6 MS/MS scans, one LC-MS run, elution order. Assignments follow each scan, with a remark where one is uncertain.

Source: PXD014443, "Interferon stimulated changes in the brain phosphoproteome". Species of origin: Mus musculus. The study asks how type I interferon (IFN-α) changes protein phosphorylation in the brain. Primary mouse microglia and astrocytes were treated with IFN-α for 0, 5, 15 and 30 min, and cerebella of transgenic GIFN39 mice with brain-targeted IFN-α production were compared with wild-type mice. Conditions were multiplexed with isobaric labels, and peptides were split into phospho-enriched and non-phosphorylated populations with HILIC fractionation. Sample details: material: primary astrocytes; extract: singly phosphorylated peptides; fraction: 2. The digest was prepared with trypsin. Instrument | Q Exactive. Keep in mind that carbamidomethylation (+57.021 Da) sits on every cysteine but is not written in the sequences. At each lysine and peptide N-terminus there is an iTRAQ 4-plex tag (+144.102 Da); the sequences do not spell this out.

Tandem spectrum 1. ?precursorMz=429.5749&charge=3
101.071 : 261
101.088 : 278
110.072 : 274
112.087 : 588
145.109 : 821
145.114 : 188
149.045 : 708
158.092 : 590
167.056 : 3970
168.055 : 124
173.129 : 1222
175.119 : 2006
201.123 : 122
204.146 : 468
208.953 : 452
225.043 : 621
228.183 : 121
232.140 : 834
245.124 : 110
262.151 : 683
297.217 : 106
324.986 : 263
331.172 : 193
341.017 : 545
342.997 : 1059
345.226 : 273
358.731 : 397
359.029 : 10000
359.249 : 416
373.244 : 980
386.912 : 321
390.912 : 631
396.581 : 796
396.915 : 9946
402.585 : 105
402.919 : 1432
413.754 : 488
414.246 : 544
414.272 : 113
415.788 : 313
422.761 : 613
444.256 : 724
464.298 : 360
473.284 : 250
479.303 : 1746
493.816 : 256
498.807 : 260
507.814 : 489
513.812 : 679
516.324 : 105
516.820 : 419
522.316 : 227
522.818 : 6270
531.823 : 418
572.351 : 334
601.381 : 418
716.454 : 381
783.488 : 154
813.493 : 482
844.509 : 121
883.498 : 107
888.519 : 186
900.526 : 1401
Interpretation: SLQKLS[+79.9663]SR (99%)
Theoretical neutral mass: 1285.6999 Da | Protein: BMP-2-inducible protein kinase (Bmp2k, Q91Z96) | Residues whose order the peaks leave open: L5-S6
Peak annotations: 101.071 is immonium Q, 112.087 is immonium R-NH3, 145.109 is tag ion, 158.092 is y1-NH3, 175.119 is y1, 204.146 is a1, 232.140 is b1, 245.124 is y2-NH3, 262.151 is y2, 331.172 is y3-H3PO4, 345.226 is b2, 358.731 is y5-H3PO4++, 373.244 is b4++, 396.915 is precursor-H3PO4+++, 422.761 is y6-H3PO4++, 444.256 is y4-H3PO4, 464.298 is b6-H3PO4++, 473.284 is b3, 479.303 is y7-H3PO4++, 507.814 is b7-H3PO4++, 716.454 is y5-H3PO4, 844.509 is y6-H3PO4

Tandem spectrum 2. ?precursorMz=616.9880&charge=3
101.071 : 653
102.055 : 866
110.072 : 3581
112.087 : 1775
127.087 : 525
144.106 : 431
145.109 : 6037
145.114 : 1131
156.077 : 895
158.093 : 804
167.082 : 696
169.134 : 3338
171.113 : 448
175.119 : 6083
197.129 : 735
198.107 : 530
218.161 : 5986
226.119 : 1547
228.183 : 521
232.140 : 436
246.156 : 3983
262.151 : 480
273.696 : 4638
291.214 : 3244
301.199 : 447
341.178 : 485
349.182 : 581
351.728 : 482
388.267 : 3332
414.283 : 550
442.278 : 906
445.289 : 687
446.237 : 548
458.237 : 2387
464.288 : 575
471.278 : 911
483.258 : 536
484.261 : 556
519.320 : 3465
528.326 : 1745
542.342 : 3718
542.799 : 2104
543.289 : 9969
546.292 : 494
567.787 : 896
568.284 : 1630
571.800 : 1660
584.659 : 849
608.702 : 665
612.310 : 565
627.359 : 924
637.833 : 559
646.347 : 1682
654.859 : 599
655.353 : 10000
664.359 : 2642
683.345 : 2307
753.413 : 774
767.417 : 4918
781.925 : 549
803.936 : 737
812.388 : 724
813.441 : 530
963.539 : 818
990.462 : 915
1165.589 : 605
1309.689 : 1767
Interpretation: TPVPQKEAS[+79.9663]PPSSR (99%)
Theoretical neutral mass: 1847.9386 Da | Residues whose order the peaks leave open: P2-V3, P4-S9
Peak annotations: 101.071 is immonium Q, 102.055 is immonium E, 112.087 is immonium R-NH3, 145.109 is tag ion, 158.093 is y1-NH3, 175.119 is y1, 218.161 is a1, 246.156 is b1, 262.151 is y2, 349.182 is y3, 414.283 is a3, 442.278 is b3, 446.237 is y4, 542.799 is y9-H3PO4++, 543.289 is y5, 612.310 is y6-H3PO4, 627.359 is int(PQKE), 655.353 is y11-H3PO4++, 683.345 is y7-H3PO4, 753.413 is y13-H3PO4++, 812.388 is y8-H3PO4, 1309.689 is y11-H3PO4

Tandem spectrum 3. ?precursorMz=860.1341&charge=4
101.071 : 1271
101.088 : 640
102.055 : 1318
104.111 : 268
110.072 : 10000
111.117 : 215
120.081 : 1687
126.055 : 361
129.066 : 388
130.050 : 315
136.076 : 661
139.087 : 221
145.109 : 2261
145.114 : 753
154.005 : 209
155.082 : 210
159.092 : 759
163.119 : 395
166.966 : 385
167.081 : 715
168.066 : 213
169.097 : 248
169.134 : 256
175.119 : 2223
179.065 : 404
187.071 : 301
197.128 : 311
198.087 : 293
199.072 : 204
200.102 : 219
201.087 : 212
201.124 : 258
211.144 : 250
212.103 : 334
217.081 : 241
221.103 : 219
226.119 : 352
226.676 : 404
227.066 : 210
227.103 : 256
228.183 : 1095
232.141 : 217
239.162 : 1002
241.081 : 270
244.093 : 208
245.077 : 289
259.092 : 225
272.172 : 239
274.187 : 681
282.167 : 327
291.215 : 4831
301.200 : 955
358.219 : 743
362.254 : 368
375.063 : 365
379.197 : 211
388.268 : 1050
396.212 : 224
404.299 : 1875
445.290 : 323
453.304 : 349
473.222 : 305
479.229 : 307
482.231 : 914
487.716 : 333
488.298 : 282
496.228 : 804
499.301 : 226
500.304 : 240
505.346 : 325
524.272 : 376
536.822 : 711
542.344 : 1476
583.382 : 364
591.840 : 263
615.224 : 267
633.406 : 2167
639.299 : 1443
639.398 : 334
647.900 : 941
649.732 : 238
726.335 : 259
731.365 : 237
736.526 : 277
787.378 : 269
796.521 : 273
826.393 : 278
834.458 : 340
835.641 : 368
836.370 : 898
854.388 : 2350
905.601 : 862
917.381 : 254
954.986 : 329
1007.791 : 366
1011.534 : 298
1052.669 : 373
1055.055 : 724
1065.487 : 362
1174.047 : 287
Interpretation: HNQDSQHCS[+79.9663]LS[+79.9663]GDEEDELFKGATLK (99%)
Theoretical neutral mass: 3436.5009 Da | Protein: FK506-binding protein 15 (Fkbp15, Q6P9Q6) | Residues whose order the peaks leave open: C8-D13, E14-D16, G21-A22
Peak annotations: 101.071 is immonium Q, 102.055 is immonium E, 110.072 is immonium H, 120.081 is immonium F, 129.066 is int(GA), 145.109 is tag ion, 217.081 is int(DE-CO), 227.066 is int(DE-H2O), 241.081 is int(EE-H2O), 244.093 is int(QD), 245.077 is int(DE), 259.092 is int(EE), 274.187 is y1-NH3, 282.167 is b1, 291.215 is y1, 396.212 is b2, 404.299 is y2, 453.304 is y6++, 487.716 is b7-NH3++, 496.228 is b7++, 505.346 is y3, 524.272 is b3, 583.382 is y8++, 633.406 is y5, 639.299 is b4, 639.398 is y9-NH3++, 647.900 is y9++, 726.335 is b5, 826.393 is a6, 834.458 is y12++, 835.641 is precursor-H3PO4++++, 836.370 is b6-H2O, 854.388 is b6, 905.601 is y6, 954.986 is y15-H3PO4++, 1011.534 is y16-H3PO4++, 1052.669 is y7

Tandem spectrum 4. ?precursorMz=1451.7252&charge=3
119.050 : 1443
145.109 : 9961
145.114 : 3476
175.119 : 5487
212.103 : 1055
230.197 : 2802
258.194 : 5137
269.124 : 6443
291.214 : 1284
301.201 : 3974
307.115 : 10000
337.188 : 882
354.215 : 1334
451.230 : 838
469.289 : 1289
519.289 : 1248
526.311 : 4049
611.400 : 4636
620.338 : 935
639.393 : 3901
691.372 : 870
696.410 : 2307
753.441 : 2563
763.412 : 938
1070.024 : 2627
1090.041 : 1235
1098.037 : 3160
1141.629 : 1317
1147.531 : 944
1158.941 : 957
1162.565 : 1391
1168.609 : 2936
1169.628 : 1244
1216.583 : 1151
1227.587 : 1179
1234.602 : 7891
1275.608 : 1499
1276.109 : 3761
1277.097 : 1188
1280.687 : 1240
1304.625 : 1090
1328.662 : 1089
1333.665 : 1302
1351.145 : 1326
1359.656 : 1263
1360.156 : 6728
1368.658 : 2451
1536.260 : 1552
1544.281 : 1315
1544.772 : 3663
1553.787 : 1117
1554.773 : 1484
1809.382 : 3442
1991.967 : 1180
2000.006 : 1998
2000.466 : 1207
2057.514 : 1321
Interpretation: LPNGLGGPNGFPKPAPEEGPPELNRQS[+79.9663]PNSSSAATSVASR (85%)
Theoretical neutral mass: 4352.1430 Da | Protein: Probable E3 ubiquitin-protein ligase IRF2BPL (Irf2bpl, Q8K3X4) | Residues whose order the peaks leave open: P2-N3, P8-S27, P28-A33, S36-S39
Peak annotations: 145.109 is tag ion, 175.119 is y1, 212.103 is int(GGP), 230.197 is a1, 258.194 is b1, 269.124 is int(PNG), 337.188 is y7-H2O++, 469.289 is b3, 519.289 is y5, 526.311 is b4, 611.400 is a5, 620.338 is y6, 639.393 is b5, 691.372 is y7, 696.410 is b6, 753.441 is b7, 1098.037 is y22-H3PO4++, 1162.565 is y23-H3PO4++, 1216.583 is y13-H2O, 1234.602 is y13, 1275.608 is y25-H3PO4++, 1276.109 is y25-H3PO4++ iso1, 1359.656 is y27-H3PO4++, 1544.281 is y29-H3PO4++, 1544.772 is y29-H3PO4++ iso1

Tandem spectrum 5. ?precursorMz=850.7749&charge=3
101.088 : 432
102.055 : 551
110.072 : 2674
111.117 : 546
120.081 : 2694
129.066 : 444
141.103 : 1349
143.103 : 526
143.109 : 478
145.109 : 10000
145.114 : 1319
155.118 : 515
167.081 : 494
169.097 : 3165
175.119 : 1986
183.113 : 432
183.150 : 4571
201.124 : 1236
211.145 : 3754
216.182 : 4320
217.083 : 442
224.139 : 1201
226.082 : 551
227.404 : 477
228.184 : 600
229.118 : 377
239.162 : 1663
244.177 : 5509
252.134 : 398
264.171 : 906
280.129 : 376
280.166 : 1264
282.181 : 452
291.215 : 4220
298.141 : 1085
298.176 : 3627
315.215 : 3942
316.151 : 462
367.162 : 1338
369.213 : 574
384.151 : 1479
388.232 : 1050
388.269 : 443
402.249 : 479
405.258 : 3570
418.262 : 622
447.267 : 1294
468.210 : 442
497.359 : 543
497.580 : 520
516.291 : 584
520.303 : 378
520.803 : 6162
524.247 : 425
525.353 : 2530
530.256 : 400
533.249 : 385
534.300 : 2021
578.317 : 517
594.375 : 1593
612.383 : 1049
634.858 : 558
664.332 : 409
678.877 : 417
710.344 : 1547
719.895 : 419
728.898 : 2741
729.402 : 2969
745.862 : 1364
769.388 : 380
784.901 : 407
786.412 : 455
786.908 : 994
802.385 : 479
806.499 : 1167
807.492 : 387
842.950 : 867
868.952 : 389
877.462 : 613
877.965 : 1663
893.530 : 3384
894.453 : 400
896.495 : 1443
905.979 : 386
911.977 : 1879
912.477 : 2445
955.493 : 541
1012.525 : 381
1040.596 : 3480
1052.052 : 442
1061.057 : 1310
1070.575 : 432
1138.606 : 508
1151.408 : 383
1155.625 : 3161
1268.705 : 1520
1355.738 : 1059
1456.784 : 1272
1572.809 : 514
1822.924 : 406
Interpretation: VAPLSSS[+79.9663]LDTSLDFSKENK (75%); VAPLSS[+79.9663]SLDTSLDFSKENK (20%)
Protein: UV radiation resistance-associated protein (Uvrag, Q8K245)
Peak annotations (top candidate): 102.055 is immonium E, 120.081 is immonium F, 141.103 is int(AP-CO), 145.109 is tag ion, 169.097 is int(AP), 183.113 is int(LS-H2O), 183.150 is int(PL-CO), 201.124 is int(LS), 211.145 is int(PL), 216.182 is a1, 217.083 is int(DT), 229.118 is int(LD), 244.177 is b1, 280.166 is int(PLS-H2O), 282.181 is int(APL), 291.215 is y1, 298.141 is int(SLD-H2O), 298.176 is int(PLS), 315.215 is b2, 316.151 is int(SLD), 369.213 is int(APLS), 388.232 is y2-NH3, 402.249 is int(KE), 405.258 is y2, 447.267 is y5++, 497.359 is a4, 516.291 is y3-H2O, 520.803 is y6++, 525.353 is b4, 534.300 is y3, 578.317 is y7++, 594.375 is b5-H2O, 612.383 is b5, 634.858 is y8++, 719.895 is y10-H2O++, 728.898 is y10++, 729.402 is y10++ iso1, 786.412 is y11++, 806.499 is y4, 842.950 is y12++, 877.462 is y13-H3PO4++, 893.530 is y5, 1040.596 is y6, 1138.606 is y7-NH3, 1155.625 is y7, 1268.705 is y8, 1355.738 is y9, 1456.784 is y10

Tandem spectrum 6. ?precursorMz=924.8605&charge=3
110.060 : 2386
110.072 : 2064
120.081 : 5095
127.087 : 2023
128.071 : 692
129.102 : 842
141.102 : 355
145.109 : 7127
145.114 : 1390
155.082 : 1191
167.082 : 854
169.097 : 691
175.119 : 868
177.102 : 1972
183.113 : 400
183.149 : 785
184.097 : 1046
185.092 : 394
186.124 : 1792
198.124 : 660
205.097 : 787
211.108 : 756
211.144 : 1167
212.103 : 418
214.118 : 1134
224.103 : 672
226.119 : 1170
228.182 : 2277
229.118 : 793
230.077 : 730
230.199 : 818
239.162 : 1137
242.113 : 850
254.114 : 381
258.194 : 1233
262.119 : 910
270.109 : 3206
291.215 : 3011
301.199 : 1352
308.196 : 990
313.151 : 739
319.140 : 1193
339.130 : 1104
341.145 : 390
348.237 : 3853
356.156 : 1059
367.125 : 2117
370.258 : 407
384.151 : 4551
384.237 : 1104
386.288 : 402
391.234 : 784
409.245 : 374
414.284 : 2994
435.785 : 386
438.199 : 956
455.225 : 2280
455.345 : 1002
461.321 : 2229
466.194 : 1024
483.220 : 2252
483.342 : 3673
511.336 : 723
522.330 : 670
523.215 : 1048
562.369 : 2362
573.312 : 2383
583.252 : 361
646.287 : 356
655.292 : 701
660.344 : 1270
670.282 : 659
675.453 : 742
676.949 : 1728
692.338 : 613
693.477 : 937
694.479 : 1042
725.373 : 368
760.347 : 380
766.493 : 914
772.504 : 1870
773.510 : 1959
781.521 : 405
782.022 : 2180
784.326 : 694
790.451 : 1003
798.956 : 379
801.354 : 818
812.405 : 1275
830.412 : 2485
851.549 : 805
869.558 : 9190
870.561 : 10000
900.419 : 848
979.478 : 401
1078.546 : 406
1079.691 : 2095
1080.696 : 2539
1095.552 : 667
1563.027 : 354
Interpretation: IGSGNSTS[+79.9663]PSVPLKPLPPLTLGK (70%); IGSGNST[+79.9663]SPSVPLKPLPPLTLGK (20%); IGSGNSTSPS[+79.9663]VPLKPLPPLTLGK (5%)
Protein: Integrator complex subunit 12 (Ints12, Q9D168)
Peak annotations (top candidate): 145.109 is tag ion, 230.199 is a1, 258.194 is b1, 291.215 is y1, 308.196 is int(PLP), 348.237 is y2, 384.237 is b3-H2O, 409.245 is int(PPLT), 461.321 is y3, 483.342 is int(PLK), 522.330 is int(PPLTL), 562.369 is y4, 573.312 is b5, 660.344 is b6, 675.453 is y5, 693.477 is int(PLKPL), 766.493 is int(PSVPLK), 772.504 is y6, 781.521 is y12++, 830.412 is b8-H3PO4, 851.549 is y7-H2O, 869.558 is y7, 870.561 is y7 iso1, 1079.691 is y9, 1080.696 is y9 iso1